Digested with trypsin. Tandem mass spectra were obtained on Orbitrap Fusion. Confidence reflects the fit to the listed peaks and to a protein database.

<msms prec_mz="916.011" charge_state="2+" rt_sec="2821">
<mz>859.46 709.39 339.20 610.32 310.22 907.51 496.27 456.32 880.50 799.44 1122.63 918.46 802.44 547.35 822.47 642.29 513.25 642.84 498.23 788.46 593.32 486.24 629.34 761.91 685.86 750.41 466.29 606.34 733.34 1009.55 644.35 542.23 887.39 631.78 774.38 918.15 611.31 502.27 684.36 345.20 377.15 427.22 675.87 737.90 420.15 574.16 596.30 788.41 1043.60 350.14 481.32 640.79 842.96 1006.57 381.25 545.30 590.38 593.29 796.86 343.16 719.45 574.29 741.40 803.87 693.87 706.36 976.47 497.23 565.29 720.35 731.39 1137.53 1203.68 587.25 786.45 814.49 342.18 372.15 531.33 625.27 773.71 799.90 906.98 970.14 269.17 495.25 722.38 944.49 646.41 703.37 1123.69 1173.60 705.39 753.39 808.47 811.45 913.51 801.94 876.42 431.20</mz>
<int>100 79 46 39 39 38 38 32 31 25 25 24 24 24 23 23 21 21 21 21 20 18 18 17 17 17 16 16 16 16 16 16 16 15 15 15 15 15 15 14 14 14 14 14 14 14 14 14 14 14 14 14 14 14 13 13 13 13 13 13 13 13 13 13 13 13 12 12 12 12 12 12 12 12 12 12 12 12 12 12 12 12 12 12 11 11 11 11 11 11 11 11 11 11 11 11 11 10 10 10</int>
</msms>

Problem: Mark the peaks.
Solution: 859.46 -> y16++; 709.39 -> b7; 610.32 -> b6; 310.22 -> b3; 907.51 -> parent-NH3++; 496.27 -> b5; 880.50 -> y8; 1122.63 -> y10; 802.44 -> y15-NH3++; 547.35 -> y5; 822.47 -> b8; 1009.55 -> y9; 596.30 -> internal PVADNV; 381.25 -> b4; 593.29 -> b6-NH3; 497.23 -> internal PVADN; 1203.68 -> y11-H2O; 646.41 -> y6; 801.94 -> y15-H2O++

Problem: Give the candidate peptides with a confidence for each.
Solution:
* IPVADNVIEYAVTLVSK (0.99)

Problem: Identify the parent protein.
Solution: ATPase RavA (ravA_2, A0AAC9CY01, Flavobacterium anhuiense), residues 219 to 235 (shared; other genes: 1).

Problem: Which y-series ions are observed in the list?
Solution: y5, y6, y8, y9, y10 and y16.